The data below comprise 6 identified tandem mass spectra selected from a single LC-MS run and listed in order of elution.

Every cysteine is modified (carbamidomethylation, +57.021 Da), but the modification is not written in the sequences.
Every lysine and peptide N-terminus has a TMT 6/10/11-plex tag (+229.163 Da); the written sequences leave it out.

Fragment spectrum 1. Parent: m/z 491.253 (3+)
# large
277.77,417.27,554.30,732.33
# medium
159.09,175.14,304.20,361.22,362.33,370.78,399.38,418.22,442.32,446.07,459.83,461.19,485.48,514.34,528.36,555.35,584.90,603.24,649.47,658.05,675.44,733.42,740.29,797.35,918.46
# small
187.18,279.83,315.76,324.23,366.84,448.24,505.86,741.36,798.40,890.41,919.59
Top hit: MQWGWHLER (near certain, 99%)
Peak identities: 175.14 = y_1+; 304.20 = y_2+; 417.27 = y_3+; 554.30 = y_4+; 277.77 = y_4++; 740.29 = y_5+; 370.78 = y_5++; 797.35 = y_6+; 399.38 = y_6++; 361.22 = b_1+; 675.44 = b_3+; 732.33 = b_4+; 366.84 = b_4++; 918.46 = b_5+; 459.83 = b_5++; 528.36 = b_6++; 584.90 = b_7++; 649.47 = b_8++; 461.19 = a_2+; 485.48 = prec-H2O+++; 159.09 = Imm-W; 418.22 = y_3+ iso1; 555.35 = y_4+ iso1; 733.42 = b_4+ iso1; 741.36 = y_5+ iso1; 798.40 = y_6+ iso1; 919.59 = b_5+ iso1

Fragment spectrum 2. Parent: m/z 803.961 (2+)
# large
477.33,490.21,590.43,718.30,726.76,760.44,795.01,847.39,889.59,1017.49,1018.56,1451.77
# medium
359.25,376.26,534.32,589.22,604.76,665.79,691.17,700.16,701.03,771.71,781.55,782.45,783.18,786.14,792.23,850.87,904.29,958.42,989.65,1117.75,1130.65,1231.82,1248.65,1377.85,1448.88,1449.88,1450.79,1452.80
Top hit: EMVEEGLITK (near certain, 99%)
Peak identities: 376.26 = y_1+; 477.33 = y_2+; 590.43 = y_3+; 760.44 = y_5+; 889.59 = y_6+; 1018.56 = y_7+; 1117.75 = y_8+; 1248.65 = y_9+; 359.25 = b_1+; 490.21 = b_2+; 589.22 = b_3+; 718.30 = b_4+; 847.39 = b_5+; 904.29 = b_6+; 1017.49 = b_7+; 1130.65 = b_8+; 795.01 = prec-H2O++

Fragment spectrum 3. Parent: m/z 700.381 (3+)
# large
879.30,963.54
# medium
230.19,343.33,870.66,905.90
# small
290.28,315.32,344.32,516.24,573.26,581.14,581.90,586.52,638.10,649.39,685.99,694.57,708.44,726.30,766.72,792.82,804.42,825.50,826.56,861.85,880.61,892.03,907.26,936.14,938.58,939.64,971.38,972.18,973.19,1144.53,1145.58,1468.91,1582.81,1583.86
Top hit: LPQGTVLPNMFRPEDR (very likely, 90%)
Peak identities: 290.28 = y_2+; 516.24 = y_4+; 581.14 = y_9++; 638.10 = y_10++; 879.30 = y_15++; 586.52 = y_15+++; 343.33 = b_1+; 726.30 = b_5+; 825.50 = b_6+; 938.58 = b_7+; 1583.86 = b_12+; 792.82 = b_12++; 905.90 = b_14++; 1144.53 = y_9-NH3+; 870.66 = y_15-NH3++; 708.44 = b_5-H2O+; 315.32 = a_1+; 694.57 = prec-H2O+++; 826.56 = b_6+ iso1; 939.64 = b_7+ iso1; 1145.58 = y_9-NH3+ iso1

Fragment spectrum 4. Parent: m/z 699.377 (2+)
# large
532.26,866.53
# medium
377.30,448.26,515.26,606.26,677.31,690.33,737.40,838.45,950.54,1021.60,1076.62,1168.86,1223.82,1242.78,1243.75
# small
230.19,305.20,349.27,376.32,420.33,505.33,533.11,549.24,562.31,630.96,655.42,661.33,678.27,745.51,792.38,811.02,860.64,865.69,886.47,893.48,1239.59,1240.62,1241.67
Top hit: FAGTMEPLFR (near certain, 99%)
Peak identities: 532.26 = y_4+; 661.33 = y_5+; 792.38 = y_6+; 893.48 = y_7+; 950.54 = y_8+; 1021.60 = y_9+; 377.30 = b_1+; 448.26 = b_2+; 505.33 = b_3+; 606.26 = b_4+; 737.40 = b_5+; 866.53 = b_6+; 1076.62 = b_8+; 1223.82 = b_9+; 305.20 = y_2-NH3+; 515.26 = y_4-NH3+; 349.27 = a_1+; 420.33 = a_2+; 838.45 = a_6+; 690.33 = prec-H2O++; 533.11 = y_4+ iso1

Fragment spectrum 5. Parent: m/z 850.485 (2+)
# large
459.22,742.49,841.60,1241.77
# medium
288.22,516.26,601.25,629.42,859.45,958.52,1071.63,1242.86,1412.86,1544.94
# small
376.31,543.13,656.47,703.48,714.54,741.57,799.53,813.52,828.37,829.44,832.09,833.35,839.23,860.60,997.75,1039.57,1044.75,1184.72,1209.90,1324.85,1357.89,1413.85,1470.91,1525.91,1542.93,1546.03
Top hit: GGDGILVPTIMELR (near certain, 99%)
Peak identities: 288.22 = y_2+; 859.45 = y_7+; 958.52 = y_8+; 1071.63 = y_9+; 1184.72 = y_10+; 1241.77 = y_11+; 459.22 = b_3+; 516.26 = b_4+; 629.42 = b_5+; 742.49 = b_6+; 1039.57 = b_9+; 1412.86 = b_12+; 1525.91 = b_13+; 601.25 = a_5+; 714.54 = a_6+; 813.52 = a_7+; 841.60 = prec-H2O++; 860.60 = y_7+ iso1; 1242.86 = y_11+ iso1

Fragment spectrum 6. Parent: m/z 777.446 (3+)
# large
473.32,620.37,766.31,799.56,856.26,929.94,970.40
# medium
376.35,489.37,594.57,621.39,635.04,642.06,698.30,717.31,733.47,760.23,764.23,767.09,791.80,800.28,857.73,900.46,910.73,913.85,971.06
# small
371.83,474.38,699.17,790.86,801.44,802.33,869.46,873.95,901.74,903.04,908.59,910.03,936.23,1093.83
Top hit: GLPQDITAQEIMALFPK (very likely, 90%)
Peak identities: 376.35 = y_1+; 473.32 = y_2+; 620.37 = y_3+; 733.47 = y_4+; 642.06 = b_10++; 698.30 = b_11++; 764.23 = b_12++; 799.56 = b_13++; 856.26 = b_14++; 929.94 = b_15++; 908.59 = y_14-H2O++; 474.38 = y_2+ iso1; 621.39 = y_3+ iso1

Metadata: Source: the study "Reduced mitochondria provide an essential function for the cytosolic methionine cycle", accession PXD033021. The sample originates from Paratrimastix pyriformis. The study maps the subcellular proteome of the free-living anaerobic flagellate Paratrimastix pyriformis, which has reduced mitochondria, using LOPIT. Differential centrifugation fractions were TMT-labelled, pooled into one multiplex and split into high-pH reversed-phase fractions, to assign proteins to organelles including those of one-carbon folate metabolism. The peptides come from proteins digested with trypsin. Recorded with CID fragmentation (instrument: Orbitrap Fusion). Expect fragment mass errors of up to 0.5 m/z.